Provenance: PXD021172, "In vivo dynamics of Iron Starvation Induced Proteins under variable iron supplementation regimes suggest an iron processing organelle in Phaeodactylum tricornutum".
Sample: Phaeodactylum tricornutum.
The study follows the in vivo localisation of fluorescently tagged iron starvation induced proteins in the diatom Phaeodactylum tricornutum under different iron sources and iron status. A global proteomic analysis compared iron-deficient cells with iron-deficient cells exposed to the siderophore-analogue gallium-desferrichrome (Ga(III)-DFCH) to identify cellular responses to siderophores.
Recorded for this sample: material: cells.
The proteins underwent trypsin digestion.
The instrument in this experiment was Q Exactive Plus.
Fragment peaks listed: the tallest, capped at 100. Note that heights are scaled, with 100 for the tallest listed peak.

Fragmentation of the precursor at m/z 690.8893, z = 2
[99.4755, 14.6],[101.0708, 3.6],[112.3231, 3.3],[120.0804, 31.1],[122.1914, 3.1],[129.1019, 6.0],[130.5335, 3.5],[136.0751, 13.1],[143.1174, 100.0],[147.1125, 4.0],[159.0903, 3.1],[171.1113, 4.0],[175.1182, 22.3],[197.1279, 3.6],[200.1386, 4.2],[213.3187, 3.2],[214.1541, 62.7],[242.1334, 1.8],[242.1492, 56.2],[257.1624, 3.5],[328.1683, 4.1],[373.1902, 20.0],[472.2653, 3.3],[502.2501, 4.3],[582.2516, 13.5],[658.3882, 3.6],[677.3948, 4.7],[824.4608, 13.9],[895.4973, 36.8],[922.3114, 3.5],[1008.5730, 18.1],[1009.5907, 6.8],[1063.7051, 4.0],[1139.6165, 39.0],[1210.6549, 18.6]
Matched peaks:
  120.0804 imm F
  143.1174 a1
  171.1113 b1
  175.1182 y1
  214.1541 a2
  242.1492 b2
  373.1902 b3
  677.3948 y5
  824.4608 y6
  895.4973 y7
  1008.5730 y8
  1139.6165 y9
  1210.6549 y10
Shortlist:
* [Carbamidomethyl]-LAMLAFFELLR, probability 0.75
Neutral mass: 1379.764 Da